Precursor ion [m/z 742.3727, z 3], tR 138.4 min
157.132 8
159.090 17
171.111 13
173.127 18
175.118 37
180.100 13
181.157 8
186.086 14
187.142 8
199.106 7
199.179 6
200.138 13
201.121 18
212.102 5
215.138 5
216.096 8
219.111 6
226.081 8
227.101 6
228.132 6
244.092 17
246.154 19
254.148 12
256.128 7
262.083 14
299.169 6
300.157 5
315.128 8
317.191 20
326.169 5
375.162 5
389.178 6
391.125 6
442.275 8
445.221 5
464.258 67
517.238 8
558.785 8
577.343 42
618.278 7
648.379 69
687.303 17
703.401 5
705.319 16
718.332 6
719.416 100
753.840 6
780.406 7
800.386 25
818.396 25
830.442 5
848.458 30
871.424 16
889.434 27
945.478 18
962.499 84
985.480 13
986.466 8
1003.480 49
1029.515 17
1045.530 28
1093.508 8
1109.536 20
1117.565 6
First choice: TPGFSGASLANLM[Oxidation]NEAAIFAAR (99%)
Mods: oxidation on M13 | Elemental formula: C97H153N27O31S | Calculated mass: 2224.0947 Da | Mass error: +0.7 ppm | Intensity explained: 82% | Backbone bonds with an ion: 17 of 21 | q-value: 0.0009 | Residues whose order the peaks leave open: T1-P2, F4-A7
Fragment ions:
175.118  y(1)
246.154  y(2)
317.191  y(3)
464.258  y(4)
577.343  y(5)
648.379  y(6)
719.416  y(7)
848.458  y(8)
962.499  y(9)
1109.536  y(10)
985.480  y(19)^2
199.106  b(2)
256.128  b(3)
618.278  b(7)
705.319  b(8)
818.396  b(9)
889.434  b(10)
1003.480  b(11)
830.442  y(8)-H2O
945.478  y(9)-NH3
1045.530  y(10)-CH4SO
687.303  b(8)-H2O
800.386  b(9)-H2O
871.424  b(10)-H2O
171.111  a(2)
228.132  a(3)
173.127  internal SL-CO
186.086  internal AN
201.121  internal SL
216.096  internal SGA
219.111  internal FA
226.081  internal NE-H2O
244.092  internal NE
262.083  internal M[Oxidation]N
299.169  internal LAN
315.128  internal NEA
389.178  internal PGFS
391.125  internal M[Oxidation]NE
517.238  internal PGFSGA

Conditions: For digestion, trypsin was used. For these measurements the instrument was Q Exactive.